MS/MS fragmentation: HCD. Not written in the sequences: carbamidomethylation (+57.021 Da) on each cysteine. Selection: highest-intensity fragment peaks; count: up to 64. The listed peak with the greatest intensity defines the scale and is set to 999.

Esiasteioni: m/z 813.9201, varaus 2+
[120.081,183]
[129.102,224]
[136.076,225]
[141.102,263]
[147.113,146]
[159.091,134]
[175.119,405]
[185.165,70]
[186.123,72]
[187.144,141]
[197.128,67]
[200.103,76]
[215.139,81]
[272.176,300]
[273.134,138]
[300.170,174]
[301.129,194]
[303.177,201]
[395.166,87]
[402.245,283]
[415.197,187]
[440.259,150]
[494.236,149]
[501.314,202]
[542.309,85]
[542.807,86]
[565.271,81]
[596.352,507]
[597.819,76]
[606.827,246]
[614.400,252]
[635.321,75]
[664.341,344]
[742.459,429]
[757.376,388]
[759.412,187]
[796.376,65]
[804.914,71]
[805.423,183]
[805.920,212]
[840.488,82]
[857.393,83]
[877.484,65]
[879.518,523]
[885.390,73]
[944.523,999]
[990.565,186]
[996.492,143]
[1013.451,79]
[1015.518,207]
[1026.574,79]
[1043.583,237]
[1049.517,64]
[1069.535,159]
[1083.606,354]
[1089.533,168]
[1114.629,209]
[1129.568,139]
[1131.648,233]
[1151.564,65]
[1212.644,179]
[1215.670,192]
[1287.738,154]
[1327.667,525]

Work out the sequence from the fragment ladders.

The precursor appears at m/z 813.9201 with charge 2+; its neutral mass is 1625.826 Da.

y series (read from the C-terminus; start 19.018, water plus a proton):
y1 175.119: +156.101 = R
y2 303.177: +128.058 = Q
y3 402.245: +99.068 = V
y4 501.314: +99.069 = V
y5 614.400: +113.086 = L/I
y6 742.459: +128.059 = Q
y7 879.518: +137.059 = H
y8 1026.574: +147.056 = F
y9 1083.606: +57.032 = G
y10 1212.644: +129.038 = E
y11 1327.667: +115.023 = D
Subtracting the last y ion from MH+: 299.17 = maybe L/I + W; order not shown

b series, N-terminal end first, starting from the mass of a proton (1.007):
b2 300.170: +299.163 = maybe L/I + W; order not shown
b3 415.197: +115.027 = D
b(n) 885.390: +470.193 = a gap, not read here
b(n) 1013.451: +128.061 = Q

Together the steps give [gap 299.163]DEGFHQLVVQR, with each open stretch written as its mass. Read L as L or I.

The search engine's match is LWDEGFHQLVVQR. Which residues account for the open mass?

LW weighs 299.163, for the gap of 299.163.
Calculated mass 1625.831 Da; observed 1625.826 Da.

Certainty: 0.99
Peak annotations:
- 120.08: immonium F
- 159.09: immonium W
- 175.12: y1
- 272.18: a2
- 300.17: b2
- 303.18: y2
- 402.25: y3
- 415.20: b3
- 440.26: y7++
- 501.31: y4
- 542.31: y9++
- 542.81: y9++ isotope
- 597.82: y10-H2O++
- 606.83: y10++
- 614.40: y5
- 664.34: y11++
- 742.46: y6
- 757.38: y12++
- 804.91: parent-H2O++
- 805.42: parent-NH3++
- 805.92: parent-NH3++ isotope
- 857.39: a7
- 879.52: y7
- 885.39: b7
- 1013.45: b8
- 1026.57: y8
- 1083.61: y9
- 1212.64: y10
- 1327.67: y11